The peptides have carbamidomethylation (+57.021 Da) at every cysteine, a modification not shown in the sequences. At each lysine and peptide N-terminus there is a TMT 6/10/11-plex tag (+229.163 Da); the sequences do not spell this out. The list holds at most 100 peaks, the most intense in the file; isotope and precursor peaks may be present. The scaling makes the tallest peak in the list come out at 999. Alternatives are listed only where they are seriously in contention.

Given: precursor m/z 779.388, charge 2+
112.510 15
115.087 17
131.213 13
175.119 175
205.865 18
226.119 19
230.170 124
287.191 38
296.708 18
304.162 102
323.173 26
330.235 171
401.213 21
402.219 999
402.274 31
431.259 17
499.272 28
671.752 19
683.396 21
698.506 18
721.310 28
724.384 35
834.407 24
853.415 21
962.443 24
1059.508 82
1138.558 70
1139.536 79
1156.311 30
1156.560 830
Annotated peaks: y1 at 175.12 | PQ internal at 226.12 | whole tag at 230.17 | b1 at 287.19 | y2 at 304.16 | PPQ internal at 323.17 | b2 at 402.22 | b3 at 499.27 | y6 at 721.31 | b5 at 724.38 | y9 at 1059.51 | y10-H2O at 1138.56 | y10-NH3 at 1139.54 | y10 at 1156.56
Plausible peptides:
1) GDPPQLSNSEER (prob. 99%)
Chemical formula: C61[13C]4H105N18[15N]O25 | Taxon: Homo sapiens | Precursor neutral mass: 1556.761 Da | Order not fixed by the main ion series: P4-Q5, S7-E10

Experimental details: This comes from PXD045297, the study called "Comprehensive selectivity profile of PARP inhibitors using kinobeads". The sample was sourced from Homo sapiens. Conditions of this sample: material: lysate mix of HEK293, K-562, HepG2 cells and placenta; method: kinobeads pull-down, TMT labelled. enzyme=trypsin.